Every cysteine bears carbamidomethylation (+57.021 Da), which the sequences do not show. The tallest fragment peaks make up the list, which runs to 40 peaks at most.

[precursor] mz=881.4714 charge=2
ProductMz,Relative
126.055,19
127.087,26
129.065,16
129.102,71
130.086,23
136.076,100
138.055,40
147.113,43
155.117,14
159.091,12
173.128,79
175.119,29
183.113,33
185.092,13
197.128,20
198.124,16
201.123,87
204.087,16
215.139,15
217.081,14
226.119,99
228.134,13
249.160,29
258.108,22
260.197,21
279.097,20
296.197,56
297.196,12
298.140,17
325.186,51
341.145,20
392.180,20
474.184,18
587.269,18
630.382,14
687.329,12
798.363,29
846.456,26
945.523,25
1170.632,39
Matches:
1. LSIYDPQVSEEQILK [99%]
Modifications: none
Chemical formula: C79H128N18O27
Precursor error: +4.9 ppm
Bonds covered: 7 of 14
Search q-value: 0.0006
Observed mass: 1760.928 Da
Residues the ladder does not order: L1-S2, I3-D5, P6-Q7, S9-E10, E11-I13
Ion assignments: 129.10 is y1-18 | 130.09 is y1-17 | 136.08 is imm(Y) | 147.11 is y1 | 173.13 is a2 | 183.11 is b2-18 | 198.12 is internal-PQ-28 | 201.12 is b2 | 217.08 is internal-SE | 226.12 is internal-PQ | 228.13 is internal-QV | 258.11 is internal-EQ | 260.20 is y2 | 279.10 is internal-YD | 296.20 is b3-18 | 325.19 is internal-PQV | 341.15 is internal-DPQ | 392.18 is internal-IYD | 474.18 is internal-SEEQ | 630.38 is y5 | 846.46 is y7 | 945.52 is y8 | 1170.63 is y10

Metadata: The digestion used trypsin. Fragmented by HCD.